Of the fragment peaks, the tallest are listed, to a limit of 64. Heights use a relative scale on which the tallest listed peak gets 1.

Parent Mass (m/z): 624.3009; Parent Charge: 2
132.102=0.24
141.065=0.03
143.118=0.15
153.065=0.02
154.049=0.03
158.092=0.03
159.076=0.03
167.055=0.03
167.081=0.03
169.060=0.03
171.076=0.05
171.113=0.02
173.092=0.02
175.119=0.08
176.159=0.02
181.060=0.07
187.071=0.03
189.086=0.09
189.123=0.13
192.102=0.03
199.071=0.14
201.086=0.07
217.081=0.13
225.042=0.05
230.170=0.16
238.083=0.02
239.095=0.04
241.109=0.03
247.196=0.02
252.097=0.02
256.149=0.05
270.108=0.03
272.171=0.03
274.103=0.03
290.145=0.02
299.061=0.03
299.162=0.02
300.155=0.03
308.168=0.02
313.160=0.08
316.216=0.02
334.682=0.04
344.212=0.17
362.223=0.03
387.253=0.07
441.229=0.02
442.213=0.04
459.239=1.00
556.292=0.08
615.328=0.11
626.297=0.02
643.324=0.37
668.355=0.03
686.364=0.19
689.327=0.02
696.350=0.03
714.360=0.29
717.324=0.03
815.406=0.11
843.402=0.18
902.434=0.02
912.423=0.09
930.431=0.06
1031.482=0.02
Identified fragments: 132.102 (y1), 189.123 (y2), 344.212 (b1), 459.239 (b2), 556.292 (b3), 643.324 (b4), 714.360 (b5), 843.402 (b6), 930.431 (b7), 171.113 (y2-18), 300.155 (y3-18), 441.229 (b2-18), 442.213 (b2-17), 626.297 (b4-17), 696.350 (b5-18), 912.423 (b7-18), 316.216 (a1), 615.328 (a4), 686.364 (a5), 815.406 (a6), 902.434 (a7), 141.065 (int(SA-18)), 159.076 (int(SA)), 169.060 (int(EG-18)), 173.092 (int(AE-28)), 187.071 (int(EG)), 189.086 (int(ES-28)), 199.071 (int(ES-18)), 201.086 (int(AE)), 217.081 (int(ES)), 274.103 (int(SEG)), 230.170 (intact tag)
Suggested sequence: [TMT6plex]-NDPSAESEGL
Estimated probability: 0.99
Mods: a TMT 6/10/11-plex tag on the N-terminus
Elemental formula: C48[13C]4H83N12[15N]O22
Mass error: -0.6 ppm
Organism: Homo sapiens
Order not fixed by the main ion series: none

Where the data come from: The sample material stems from Homo sapiens. Sample details: strain: MIA PaCa-2; material: cells. The peptides result from digestion with trypsin. MS used: Q Exactive.